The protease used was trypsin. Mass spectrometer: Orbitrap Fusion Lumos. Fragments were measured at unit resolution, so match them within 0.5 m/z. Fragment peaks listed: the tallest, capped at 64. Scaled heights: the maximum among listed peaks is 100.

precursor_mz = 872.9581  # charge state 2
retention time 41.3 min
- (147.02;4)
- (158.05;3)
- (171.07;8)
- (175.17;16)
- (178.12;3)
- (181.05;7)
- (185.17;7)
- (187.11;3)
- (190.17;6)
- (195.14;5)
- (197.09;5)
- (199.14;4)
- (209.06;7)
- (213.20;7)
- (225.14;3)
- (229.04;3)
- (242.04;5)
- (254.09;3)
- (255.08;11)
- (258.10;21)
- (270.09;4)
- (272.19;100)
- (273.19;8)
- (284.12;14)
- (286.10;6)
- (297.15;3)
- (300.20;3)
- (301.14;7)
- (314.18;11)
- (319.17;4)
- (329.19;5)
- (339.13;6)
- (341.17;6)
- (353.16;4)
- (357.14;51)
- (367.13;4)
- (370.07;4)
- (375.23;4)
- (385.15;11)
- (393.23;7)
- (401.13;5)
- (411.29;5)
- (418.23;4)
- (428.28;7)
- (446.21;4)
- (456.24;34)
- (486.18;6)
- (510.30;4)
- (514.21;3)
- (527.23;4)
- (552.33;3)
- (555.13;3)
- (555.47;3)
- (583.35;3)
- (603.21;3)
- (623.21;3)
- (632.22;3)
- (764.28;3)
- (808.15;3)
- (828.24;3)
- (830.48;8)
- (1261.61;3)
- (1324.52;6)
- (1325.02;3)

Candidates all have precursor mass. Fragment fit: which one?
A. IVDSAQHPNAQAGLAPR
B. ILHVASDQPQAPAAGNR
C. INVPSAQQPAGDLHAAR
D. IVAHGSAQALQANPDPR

The answer is D.

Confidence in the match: firm
Identified fragments: 272.19 -> y2; 175.17 -> y1; 284.12 -> b3; 255.08 -> y2-NH3; 213.20 -> b2; 185.17 -> a2; 393.23 -> a4; 195.14 -> b2-H2O; 158.05 -> y1-NH3; 254.09 -> y2-H2O; 764.28 -> b8; 555.47 -> y10++; 1261.61 -> b13